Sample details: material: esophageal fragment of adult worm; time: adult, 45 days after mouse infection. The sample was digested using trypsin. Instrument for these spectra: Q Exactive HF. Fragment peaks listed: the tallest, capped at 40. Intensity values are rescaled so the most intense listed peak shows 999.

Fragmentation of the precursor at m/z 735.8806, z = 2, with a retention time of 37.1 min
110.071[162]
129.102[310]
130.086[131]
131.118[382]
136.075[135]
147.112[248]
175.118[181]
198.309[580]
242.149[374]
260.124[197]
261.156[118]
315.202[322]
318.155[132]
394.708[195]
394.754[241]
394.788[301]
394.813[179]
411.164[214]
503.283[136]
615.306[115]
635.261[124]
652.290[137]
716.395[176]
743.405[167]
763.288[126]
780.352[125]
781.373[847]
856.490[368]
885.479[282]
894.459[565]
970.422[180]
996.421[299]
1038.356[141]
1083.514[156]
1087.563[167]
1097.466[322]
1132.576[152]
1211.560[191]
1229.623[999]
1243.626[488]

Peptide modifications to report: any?
No, nothing to report.

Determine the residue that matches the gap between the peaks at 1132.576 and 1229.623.
It works out to 97.047, which fits proline (P) (residue mass 97.053).

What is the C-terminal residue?
Lysine, i.e. K.

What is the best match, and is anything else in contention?
LQPTHIYDDQIK
Confidence: 99%
Other candidates: none close

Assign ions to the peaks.
147.112: y1, 503.283: y4, 781.373: y6, 894.459: y7, 1132.576: y9, 1229.623: y10, 615.306: y10^2, 242.149: b2, 1083.514: b9, 1211.560: b10, 129.102: y1-H2O, 130.086: y1-NH3, 110.071: imm(H), 136.075: imm(Y)

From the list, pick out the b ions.
b2, b9 and b10.

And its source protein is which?
Nesprin-1 (A0A5K4FED1), residues 1145 to 1156 (other genes whose proteins hold it: 2).